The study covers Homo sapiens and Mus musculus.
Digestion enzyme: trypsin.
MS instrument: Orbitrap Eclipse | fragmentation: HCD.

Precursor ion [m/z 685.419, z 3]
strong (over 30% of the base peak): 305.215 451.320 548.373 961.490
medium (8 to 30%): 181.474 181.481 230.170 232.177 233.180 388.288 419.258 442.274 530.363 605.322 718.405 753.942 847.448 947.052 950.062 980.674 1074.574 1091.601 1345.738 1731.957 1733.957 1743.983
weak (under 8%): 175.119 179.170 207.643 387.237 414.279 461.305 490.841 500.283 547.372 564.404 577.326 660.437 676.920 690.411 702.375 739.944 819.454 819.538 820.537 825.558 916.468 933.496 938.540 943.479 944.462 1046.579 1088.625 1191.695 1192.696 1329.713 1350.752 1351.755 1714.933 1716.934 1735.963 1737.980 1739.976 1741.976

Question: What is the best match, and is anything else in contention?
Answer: [TMTpro]-NGELENIK[TMTpro]PK[TMTpro] (99%)

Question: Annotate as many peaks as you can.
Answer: 548.373 [y2] | 305.215 [whole tag] | 961.490 [b6] | 451.320 [y1] | 1074.574 [b7] | 605.322 [b3] | 847.448 [b5] | 753.942 [b8^2] | 419.258 [b1] | 718.405 [b4] | 980.674 [y3] | 530.363 [y2-18] | 1046.579 [a7] | 933.496 [a6] | 577.326 [a3] | 943.479 [b6-18] | 944.462 [b6-17] | 490.841 [y3^2] | 690.411 [a4] | 819.454 [a5] | 660.437 [internal NIK[TMTpro]]

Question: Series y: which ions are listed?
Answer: y1, y2 and y3.

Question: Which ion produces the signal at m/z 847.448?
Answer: For m/z 847.448, the assignment is b5: the first 5 residues (NGELE), charge 1+.

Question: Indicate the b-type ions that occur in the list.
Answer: b1, b3, b4, b5, b6, b7 and b8.

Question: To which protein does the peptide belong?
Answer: Platelet-activating factor acetylhydrolase IB subunit alpha2 (PAFAH1B2, P68402, Homo sapiens), residues 87 to 96; it is shared, with other genes numbering 1.